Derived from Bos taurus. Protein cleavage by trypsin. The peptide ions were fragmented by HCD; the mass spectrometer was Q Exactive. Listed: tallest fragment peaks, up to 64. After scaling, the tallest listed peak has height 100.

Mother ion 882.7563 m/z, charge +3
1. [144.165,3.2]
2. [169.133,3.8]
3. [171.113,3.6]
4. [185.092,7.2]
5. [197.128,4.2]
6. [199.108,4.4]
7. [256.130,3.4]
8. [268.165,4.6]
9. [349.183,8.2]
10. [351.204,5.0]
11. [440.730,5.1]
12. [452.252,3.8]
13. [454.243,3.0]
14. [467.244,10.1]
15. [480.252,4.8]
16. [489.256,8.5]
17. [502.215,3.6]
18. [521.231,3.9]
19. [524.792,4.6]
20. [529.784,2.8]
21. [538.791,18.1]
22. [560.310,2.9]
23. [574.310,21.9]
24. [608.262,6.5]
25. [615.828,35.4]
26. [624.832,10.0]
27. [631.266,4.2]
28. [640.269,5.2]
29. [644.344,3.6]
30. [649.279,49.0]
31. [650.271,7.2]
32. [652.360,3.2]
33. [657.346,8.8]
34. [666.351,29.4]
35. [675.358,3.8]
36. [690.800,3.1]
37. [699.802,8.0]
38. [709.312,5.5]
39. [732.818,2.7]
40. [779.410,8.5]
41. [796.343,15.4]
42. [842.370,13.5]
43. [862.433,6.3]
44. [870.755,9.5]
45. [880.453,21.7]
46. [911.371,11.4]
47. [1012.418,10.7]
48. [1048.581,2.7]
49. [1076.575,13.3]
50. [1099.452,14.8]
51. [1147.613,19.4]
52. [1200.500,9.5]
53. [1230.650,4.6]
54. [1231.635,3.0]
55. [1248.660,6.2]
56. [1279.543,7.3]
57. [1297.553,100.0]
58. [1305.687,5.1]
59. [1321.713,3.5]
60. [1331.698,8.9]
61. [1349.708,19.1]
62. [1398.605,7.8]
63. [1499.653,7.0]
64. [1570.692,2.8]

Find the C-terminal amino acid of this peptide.
Arginine, symbol R.

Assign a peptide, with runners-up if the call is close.
1. PAERPVETPVATTPTSTDSTSGDSSR [99%]

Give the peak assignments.
int PV-CO at 169.133; int VA at 171.113; int PV at 197.128; int TP at 199.108; int PVA at 268.165; y3 at 349.183; b8^2 at 440.730; b4 at 454.243; b9-H2O^2 at 480.252; b9^2 at 489.256; int PTSTD at 502.215; y5 at 521.231; b10-H2O^2 at 529.784; b10^2 at 538.791; b11^2 at 574.310; y6 at 608.262; b12-H2O^2 at 615.828; b12^2 at 624.832; y13-H2O^2 at 640.269; y13^2 at 649.279; b13-H2O^2 at 666.351; b13^2 at 675.358; y14-H2O^2 at 690.800; y14^2 at 699.802; y7 at 709.312; b7 at 779.410; y8 at 796.343; b8 at 880.453; y9 at 911.371; y10 at 1012.418; a10 at 1048.581; b10 at 1076.575; y11 at 1099.452; b11 at 1147.613; y12 at 1200.500; b12-H2O at 1230.650; b12-NH3 at 1231.635; b12 at 1248.660; y13-H2O at 1279.543; y13 at 1297.553; a13 at 1321.713; b13-H2O at 1331.698; b13 at 1349.708; y14 at 1398.605; y15 at 1499.653; y16 at 1570.692